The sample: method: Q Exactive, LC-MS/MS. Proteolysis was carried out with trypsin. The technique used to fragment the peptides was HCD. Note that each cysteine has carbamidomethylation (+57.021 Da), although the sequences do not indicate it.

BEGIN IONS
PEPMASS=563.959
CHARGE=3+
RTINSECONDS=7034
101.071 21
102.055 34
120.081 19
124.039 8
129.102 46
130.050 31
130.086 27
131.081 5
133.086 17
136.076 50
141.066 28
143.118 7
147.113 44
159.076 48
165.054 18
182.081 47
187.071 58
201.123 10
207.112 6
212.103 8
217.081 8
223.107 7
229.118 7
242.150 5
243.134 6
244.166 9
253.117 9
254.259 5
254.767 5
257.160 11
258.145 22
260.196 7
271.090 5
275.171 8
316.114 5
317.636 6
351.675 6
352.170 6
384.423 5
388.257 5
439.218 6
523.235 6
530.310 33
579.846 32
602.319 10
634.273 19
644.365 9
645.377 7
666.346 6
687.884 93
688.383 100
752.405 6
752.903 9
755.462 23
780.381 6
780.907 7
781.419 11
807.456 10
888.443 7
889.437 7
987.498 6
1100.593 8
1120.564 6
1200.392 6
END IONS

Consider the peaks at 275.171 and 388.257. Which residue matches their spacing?
The gap is 113.086, which matches leucine or isoleucine (L/I), residue mass 113.084.

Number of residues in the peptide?
15 residues long.

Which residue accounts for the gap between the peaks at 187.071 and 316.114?
Gap of 129.043 observed, consistent with residue mass 129.043 for glutamate (E).

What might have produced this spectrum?
Q[Deamidated]GESEVSRISEVLQK (99%)

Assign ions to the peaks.
- immonium Q, 101.071
- a1, 102.055
- y1-H2O, 129.102
- y1-NH3, 130.086
- y1, 147.113
- a2, 159.076
- b2, 187.071
- y4 2+, 244.166
- y2-H2O, 257.160
- y2-NH3, 258.145
- y2, 275.171
- b3, 316.114
- y3, 388.257
- y9 2+, 530.310
- y10 2+, 579.846
- y11 2+, 644.365
- y12 2+, 687.884
- y12 2+ iso1, 688.383
- y13 2+, 752.405
- y13 2+ iso1, 752.903
- y14 2+, 780.907